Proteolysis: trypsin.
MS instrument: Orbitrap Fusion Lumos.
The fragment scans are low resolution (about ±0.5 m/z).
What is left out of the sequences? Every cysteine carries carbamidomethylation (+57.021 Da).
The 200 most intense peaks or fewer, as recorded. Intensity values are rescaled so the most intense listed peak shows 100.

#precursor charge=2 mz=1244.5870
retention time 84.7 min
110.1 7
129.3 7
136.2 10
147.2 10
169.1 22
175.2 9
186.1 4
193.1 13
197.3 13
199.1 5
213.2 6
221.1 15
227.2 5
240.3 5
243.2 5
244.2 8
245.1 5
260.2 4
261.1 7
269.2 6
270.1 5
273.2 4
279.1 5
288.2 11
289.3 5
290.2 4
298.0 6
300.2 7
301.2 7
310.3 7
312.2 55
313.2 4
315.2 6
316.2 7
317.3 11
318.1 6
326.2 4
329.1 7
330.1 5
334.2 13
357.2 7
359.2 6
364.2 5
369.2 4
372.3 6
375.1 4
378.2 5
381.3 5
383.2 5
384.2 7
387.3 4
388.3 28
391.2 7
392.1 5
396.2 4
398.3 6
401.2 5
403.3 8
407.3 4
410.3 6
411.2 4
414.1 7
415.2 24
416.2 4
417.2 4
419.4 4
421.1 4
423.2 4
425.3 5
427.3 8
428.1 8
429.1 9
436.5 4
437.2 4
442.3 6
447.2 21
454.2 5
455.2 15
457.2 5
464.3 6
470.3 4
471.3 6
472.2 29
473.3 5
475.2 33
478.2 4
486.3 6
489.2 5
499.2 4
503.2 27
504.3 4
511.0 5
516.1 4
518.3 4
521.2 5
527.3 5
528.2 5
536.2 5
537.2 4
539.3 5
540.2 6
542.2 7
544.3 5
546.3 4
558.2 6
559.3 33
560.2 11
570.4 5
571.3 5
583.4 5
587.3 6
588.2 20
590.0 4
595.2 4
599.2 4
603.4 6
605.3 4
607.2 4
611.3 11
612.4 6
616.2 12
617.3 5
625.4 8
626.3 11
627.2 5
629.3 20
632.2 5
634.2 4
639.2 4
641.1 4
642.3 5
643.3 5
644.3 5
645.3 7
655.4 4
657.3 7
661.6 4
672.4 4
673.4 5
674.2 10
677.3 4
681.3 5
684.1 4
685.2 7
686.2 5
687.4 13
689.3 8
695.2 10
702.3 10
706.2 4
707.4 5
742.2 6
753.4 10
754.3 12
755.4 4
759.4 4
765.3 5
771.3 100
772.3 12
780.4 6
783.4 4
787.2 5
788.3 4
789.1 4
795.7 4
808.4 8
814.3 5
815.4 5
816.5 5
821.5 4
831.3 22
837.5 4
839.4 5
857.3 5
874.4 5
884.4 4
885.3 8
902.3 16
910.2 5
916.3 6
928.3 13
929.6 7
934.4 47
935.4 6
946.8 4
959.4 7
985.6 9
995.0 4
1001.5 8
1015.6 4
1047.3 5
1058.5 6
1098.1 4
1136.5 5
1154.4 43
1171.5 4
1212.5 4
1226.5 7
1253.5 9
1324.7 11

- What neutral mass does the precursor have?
  2487.159 Da, from (m/z − 1.00728) × 2.

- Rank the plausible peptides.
    GYIPVDYLNEAVGYYPDSGPGNK (prob. 99%)

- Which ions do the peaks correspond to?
  147.2  y1
261.1  y2
415.2  y4
472.2  y5
559.3  y6
674.2  y7
771.3  y8
934.4  y9
1154.4  y11
1253.5  y12
1324.7  y13
221.1  b2
334.2  b3
645.3  b6
808.4  b7
243.2  y2-H2O
300.2  y3-H2O
301.2  y3-NH3
455.2  y5-NH3
657.3  y7-NH3
753.4  y8-H2O
754.3  y8-NH3
316.2  b3-H2O
193.1  a2
403.3  a4
780.4  a7
136.2  immonium Y
416.2  y4 13C
473.3  y5 13C
560.2  y6 13C
755.4  y8-NH3 13C
772.3  y8 13C
935.4  y9 13C

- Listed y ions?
  y1, y2, y4, y5, y6, y7, y8, y9, y11, y12 and y13.

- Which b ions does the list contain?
  b2, b3, b6 and b7.

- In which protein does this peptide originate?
  Putative virion structural protein 17 (SPN3US_0151, G5DEP4), residues 140 to 162.

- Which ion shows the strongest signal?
  m/z 771.3 is due to y8, that is, the last 8 residues (PDSGPGNK), charge 1+.